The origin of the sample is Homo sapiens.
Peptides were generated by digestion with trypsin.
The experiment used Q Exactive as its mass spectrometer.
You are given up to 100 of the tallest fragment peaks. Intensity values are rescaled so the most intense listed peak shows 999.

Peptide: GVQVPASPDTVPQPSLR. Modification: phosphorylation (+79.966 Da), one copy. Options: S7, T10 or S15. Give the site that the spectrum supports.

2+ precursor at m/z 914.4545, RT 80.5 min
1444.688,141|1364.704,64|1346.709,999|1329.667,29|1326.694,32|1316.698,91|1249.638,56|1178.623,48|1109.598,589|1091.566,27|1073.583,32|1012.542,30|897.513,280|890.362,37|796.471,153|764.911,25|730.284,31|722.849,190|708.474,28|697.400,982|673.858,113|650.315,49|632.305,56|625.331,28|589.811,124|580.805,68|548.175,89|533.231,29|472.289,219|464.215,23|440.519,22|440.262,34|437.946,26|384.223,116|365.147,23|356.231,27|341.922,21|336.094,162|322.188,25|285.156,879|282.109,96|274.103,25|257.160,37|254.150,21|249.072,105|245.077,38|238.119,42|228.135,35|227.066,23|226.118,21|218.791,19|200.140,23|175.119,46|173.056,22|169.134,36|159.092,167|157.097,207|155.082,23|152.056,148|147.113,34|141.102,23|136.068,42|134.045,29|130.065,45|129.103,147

Localization to S7 is in line with y8 at 897.513, y9 at 1012.542 and y10 at 1109.598; localization to T10 is not. y6 at 697.400, y8 at 897.513 and y10 at 1109.598 can be explained by S7 but not by S15. The site is S7, that is, GVQVPAS[Phospho]PDTVPQPSLR.

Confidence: 99%
Fragment assignments: y13-H3PO4 = 1346.709; y6 = 697.400; b3 = 285.156; y10 = 1109.598; y8 = 897.513; y4 = 472.289; b2 = 157.097; y13++ = 722.849; int. PAS[Phospho] = 336.094; y7 = 796.471; a2 = 129.103; y13 = 1444.688; y11-H3PO4++ = 589.811; b4 = 384.223; y13-H3PO4++ = 673.858; int. PAS[Phospho]PD = 548.175; y11-H3PO4 = 1178.623; y1 = 175.119; a3 = 257.160; int. VQ = 228.135; y8-H2O++ = 440.262; y9 = 1012.542; y12-H3PO4++ = 625.331; a4 = 356.231; int. VQ-CO = 200.140; int. PQ = 226.118